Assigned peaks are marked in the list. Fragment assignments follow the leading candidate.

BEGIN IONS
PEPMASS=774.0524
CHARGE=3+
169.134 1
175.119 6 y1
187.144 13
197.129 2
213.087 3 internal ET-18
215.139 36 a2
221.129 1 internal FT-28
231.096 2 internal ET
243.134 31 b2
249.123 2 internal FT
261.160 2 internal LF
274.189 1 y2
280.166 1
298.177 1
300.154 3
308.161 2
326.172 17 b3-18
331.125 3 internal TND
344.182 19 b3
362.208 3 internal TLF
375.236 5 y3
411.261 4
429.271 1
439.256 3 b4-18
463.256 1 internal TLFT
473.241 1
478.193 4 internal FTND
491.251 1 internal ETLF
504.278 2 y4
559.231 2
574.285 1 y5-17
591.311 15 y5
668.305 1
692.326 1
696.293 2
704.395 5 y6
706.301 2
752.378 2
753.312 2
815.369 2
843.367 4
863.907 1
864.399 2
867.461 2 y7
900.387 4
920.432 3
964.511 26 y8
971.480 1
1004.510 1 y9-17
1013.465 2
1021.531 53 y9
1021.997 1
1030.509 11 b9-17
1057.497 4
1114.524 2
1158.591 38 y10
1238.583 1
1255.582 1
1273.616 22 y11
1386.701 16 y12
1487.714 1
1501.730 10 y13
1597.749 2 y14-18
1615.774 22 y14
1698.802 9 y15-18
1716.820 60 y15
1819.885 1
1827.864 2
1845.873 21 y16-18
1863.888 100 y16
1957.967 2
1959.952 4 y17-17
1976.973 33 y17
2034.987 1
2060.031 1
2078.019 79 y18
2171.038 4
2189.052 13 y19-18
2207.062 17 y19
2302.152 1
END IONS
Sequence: IETLFTNDLDHGPYISETVR
Reliability: near certain, 99%
Modifications: none | Formula: C103H158N26O35 | Intensity explained: 89% | Backbone bonds with an ion: 19 of 19 | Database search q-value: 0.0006 | Order taken from the database: none

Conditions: The sample originates from Enterobacter cloacae. Sample conditions: strain: ATCC 23355; material: cell lysate; extract: streptavidin enrichment of click-labelled proteins. Protein cleavage by trypsin. The data come from Q Exactive Plus. These are deconvoluted peaks, so an ion of higher charge, the precursor included, can appear at its 1+ m/z.